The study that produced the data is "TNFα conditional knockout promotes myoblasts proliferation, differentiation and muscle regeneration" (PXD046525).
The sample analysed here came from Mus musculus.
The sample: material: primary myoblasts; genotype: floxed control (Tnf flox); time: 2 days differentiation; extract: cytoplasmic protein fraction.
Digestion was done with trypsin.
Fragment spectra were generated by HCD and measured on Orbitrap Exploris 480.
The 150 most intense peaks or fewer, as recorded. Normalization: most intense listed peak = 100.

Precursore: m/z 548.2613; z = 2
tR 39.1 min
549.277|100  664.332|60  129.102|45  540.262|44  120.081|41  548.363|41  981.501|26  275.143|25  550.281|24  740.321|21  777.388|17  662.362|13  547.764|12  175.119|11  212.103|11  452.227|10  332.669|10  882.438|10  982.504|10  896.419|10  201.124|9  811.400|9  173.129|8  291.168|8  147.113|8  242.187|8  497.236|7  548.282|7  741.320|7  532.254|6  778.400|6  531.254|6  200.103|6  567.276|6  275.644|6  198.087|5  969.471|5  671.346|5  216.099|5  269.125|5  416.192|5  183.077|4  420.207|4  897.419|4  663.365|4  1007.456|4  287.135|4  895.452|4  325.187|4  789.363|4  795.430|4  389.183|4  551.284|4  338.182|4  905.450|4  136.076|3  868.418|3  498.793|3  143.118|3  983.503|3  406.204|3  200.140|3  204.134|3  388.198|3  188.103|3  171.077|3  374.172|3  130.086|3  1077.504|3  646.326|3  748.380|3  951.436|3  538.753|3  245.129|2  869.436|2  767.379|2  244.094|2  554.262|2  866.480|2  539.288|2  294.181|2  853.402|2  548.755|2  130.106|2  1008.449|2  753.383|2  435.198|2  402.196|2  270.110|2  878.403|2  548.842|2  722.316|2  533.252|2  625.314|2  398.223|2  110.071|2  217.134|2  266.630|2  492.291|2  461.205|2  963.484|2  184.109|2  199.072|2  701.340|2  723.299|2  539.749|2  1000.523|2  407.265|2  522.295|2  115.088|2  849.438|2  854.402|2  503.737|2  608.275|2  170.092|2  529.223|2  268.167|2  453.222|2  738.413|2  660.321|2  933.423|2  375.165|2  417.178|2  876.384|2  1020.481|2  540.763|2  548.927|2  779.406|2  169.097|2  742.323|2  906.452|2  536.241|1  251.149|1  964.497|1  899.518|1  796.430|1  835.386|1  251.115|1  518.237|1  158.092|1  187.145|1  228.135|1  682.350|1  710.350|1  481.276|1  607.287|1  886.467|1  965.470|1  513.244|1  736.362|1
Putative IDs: {"AQENMDLFK": "very likely, 85%"}
Modified residues: none | Precursor error: +1.3 ppm | Intensity explained: 15% | Backbone bonds with an ion: 6 of 8 | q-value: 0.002 | From protein: Catenin alpha-1 (Ctnna1, P26231) | Position in protein: 480-488 | Organism: Mus musculus | Measured neutral mass: 1094.508 Da | Cleavage: one end was not made by the enzyme
Matched peaks: imm(F) = 120.081, y1-H2O = 129.102, y1-NH3 = 130.086, y1-H2O 13C = 130.106, y1 = 147.113, b2-NH3 = 183.077, b2 = 200.103, y2 = 294.181, y3 = 407.265, y8-H2O^2 = 503.737, y4 = 522.295, precursor-NH3^2 = 539.749, y6 = 767.379, y7-H2O = 878.403, y7 = 896.419, y7 13C = 897.419, y8-NH3 = 1007.456